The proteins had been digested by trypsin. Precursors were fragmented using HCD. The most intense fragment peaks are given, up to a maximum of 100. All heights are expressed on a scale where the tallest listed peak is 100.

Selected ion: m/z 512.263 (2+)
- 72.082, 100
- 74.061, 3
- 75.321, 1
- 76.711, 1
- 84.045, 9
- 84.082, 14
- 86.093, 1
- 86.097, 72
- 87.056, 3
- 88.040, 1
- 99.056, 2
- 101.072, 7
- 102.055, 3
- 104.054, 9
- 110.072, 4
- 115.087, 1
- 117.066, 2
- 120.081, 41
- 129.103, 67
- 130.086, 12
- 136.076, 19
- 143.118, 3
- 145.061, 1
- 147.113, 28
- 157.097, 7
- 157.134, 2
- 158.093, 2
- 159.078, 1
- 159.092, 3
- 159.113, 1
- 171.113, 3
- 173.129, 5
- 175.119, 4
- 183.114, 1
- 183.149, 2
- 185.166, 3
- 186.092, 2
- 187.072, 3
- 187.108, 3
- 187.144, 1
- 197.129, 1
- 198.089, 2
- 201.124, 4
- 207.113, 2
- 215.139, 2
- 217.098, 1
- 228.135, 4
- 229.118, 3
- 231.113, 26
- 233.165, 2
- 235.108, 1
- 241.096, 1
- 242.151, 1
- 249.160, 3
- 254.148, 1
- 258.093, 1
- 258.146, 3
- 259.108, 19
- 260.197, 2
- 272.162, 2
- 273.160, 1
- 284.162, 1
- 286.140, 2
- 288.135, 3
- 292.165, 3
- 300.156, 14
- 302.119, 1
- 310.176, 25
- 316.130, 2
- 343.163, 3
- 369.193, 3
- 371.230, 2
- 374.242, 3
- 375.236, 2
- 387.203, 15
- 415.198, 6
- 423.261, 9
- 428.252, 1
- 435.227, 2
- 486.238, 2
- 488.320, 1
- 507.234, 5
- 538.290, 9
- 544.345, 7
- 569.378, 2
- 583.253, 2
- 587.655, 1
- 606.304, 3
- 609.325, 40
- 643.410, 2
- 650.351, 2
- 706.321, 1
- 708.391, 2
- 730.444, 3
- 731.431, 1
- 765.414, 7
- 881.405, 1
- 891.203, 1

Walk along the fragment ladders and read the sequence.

Neutral precursor mass: 1022.511 Da, from m/z 512.263 at charge 2+.

Starting from water plus a proton (19.018), the y series reads from the C-terminus:
y1 147.113: +128.095 = K
y2 310.176: +163.063 = Y
y3 423.261: +113.085 = L/I
y4 538.290: +115.029 = D
y5 609.325: +71.035 = A
y6 708.391: +99.066 = V
y7 765.414: +57.023 = G
Delta (MH+ - last y): 258.10 = a gap consistent with E + E

b series (read from the N-terminus; start 1.007, a proton):
b2 259.108: +258.101 = a gap consistent with E + E
b3 316.130: +57.022 = G
b4 415.198: +99.068 = V
b5 486.238: +71.040 = A

What the steps support is {258.101}GVADLYK; they leave the rest open. I and L are not distinguished.

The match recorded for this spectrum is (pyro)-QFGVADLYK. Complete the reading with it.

258.101 Da is (pyro)-QF, whose residues add up to 258.100.
The peptide's calculated mass is 1022.507 Da.

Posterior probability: 99%
Fragment assignments: imm(V) = 72.082, a(1) = 84.045, imm(K-NH3) = 84.082, imm(L/I) = 86.097, imm(D) = 88.040, imm(Q) = 101.072, imm(F) = 120.081, y(1)-H2O = 129.103, y(1)-NH3 = 130.086, imm(Y) = 136.076, int. VA-CO = 143.118, y(1) = 147.113, int. GV = 157.097, int. AD-CO = 159.078, int. VA = 171.113, int. AD = 187.072, int. DL-CO = 201.124, int. GVA = 228.135, int. DL = 229.118, a(2) = 231.113, b(2)-H2O = 241.096, b(2) = 259.108, int. VAD = 286.140, a(3) = 288.135, y(2)-H2O = 292.165, int. ADL = 300.156, y(2) = 310.176, b(3) = 316.130, int. GVAD = 343.163, a(4) = 387.203, b(4) = 415.198, y(3) = 423.261, b(5) = 486.238, y(4) = 538.290, b(6)-H2O = 583.253, y(5) = 609.325, y(6) = 708.391, y(7) = 765.414